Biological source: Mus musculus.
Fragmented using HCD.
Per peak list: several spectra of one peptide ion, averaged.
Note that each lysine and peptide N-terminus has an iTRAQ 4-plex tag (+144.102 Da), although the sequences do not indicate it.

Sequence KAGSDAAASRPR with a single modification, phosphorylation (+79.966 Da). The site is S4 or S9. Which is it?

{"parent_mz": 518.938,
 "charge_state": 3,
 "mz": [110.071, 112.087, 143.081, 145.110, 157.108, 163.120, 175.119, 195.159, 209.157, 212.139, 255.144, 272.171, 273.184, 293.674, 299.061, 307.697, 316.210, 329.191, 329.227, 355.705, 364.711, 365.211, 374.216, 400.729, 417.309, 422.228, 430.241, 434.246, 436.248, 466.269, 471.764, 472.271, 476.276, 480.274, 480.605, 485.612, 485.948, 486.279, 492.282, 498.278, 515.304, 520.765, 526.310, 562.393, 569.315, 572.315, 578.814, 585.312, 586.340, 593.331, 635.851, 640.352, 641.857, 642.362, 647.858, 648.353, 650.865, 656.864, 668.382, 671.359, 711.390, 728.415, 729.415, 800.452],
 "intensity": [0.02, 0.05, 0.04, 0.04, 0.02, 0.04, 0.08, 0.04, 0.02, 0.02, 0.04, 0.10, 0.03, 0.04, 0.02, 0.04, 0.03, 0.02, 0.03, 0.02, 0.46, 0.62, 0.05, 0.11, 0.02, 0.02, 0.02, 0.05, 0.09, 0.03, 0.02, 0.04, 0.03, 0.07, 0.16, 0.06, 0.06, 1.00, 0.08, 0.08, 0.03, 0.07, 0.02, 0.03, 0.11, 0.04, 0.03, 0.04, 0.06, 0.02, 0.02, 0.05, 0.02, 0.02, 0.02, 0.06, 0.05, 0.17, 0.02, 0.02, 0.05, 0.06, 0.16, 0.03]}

On the basis of y7^2 at 364.711, y5 at 586.340 and y7 at 728.415, the site that fits is S4, not S9. The modification is located at S4, i.e. KAGS(+79.97)DAAASRPR.

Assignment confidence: secure, 99%
Labelled peaks: 112.087 is imm. R-NH3, 143.081 is internal AA, 145.110 is intact tag, 157.108 is y1-H2O, 175.119 is y1, 209.157 is b1^2, 255.144 is y2-NH3, 272.171 is y2, 273.184 is b3^2, 293.674 is y5^2, 307.697 is b4-H3PO4^2, 329.191 is y6^2, 355.705 is y7-H2O^2, 364.711 is y7^2, 365.211 is b5-H3PO4^2, 400.729 is b6-H3PO4^2, 417.309 is b1, 422.228 is y8^2, 436.248 is b7-H3PO4^2, 471.764 is b8-H3PO4^2, 486.279 is precursor-H3PO4^3, 498.278 is y4-NH3, 515.304 is y4, 569.315 is y5-NH3, 586.340 is y5, 593.331 is b10-H3PO4^2, 640.352 is y6-NH3, 641.857 is b11-H3PO4^2, 642.362 is b11-H3PO4^2+i, 711.390 is y7-NH3, 728.415 is y7, 729.415 is b5-H3PO4, 800.452 is b6-H3PO4